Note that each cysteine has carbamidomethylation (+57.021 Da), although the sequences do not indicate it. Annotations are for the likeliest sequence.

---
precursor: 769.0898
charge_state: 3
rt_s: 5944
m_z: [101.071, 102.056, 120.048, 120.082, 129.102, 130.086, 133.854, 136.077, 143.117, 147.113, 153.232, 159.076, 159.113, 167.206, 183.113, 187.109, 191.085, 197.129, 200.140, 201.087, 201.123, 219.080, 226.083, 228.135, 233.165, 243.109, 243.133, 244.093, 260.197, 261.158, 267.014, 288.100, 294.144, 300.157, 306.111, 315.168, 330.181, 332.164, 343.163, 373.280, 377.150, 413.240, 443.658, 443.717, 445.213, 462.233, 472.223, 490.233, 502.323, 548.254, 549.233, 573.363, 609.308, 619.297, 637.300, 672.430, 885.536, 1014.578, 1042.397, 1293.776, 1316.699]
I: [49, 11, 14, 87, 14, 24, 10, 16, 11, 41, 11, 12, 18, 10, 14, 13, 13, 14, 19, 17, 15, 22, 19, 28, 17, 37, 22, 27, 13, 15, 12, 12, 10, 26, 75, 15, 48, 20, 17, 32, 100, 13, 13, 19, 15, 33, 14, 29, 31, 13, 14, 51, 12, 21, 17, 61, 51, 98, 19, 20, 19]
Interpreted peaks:
147.11	y1
260.20	y2
373.28	y3
502.32	y4
573.36	y5
672.43	y6
885.54	y8
1014.58	y9
159.08	b2
377.15	b4
490.23	b5
637.30	b6
129.10	y1-H2O
130.09	y1-NH3
472.22	b5-H2O
619.30	b6-H2O
609.31	a6
159.11	int SV-CO
183.11	int SI-H2O
187.11	int SV
191.09	int SM-CO
200.14	int VQ-CO
201.09	int AE
201.12	int SI
219.08	int SM
226.08	int EN-H2O
228.14	int VQ
233.17	int IF-CO
243.11	int QN
243.13	int IE
244.09	int EN
261.16	int IF
288.10	int SMS-H2O
300.16	int VAE
306.11	int SMS
315.17	int SVQ
332.16	int MSI
343.16	int ENV
413.24	int VAEL
101.07	immonium Q
102.06	immonium E
120.08	immonium F
ID: ASMSIFLSVQNIENVVAELLK (near certain, 99%)
Calculated mass: 2304.2399 Da
Precursor error: +3.3 ppm
Explained intensity: 80%
Bonds covered: 12 of 20
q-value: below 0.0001
Measured neutral mass: 2304.248 Da
Residues whose order the peaks leave open: A1-S2, M3-S4, L7-I12, N14-V15

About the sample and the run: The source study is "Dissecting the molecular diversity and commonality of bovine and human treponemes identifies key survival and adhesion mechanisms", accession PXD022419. Conditions of this sample: material: cell pellet. Proteins were proteolysed with trypsin. The instrument was Q Exactive.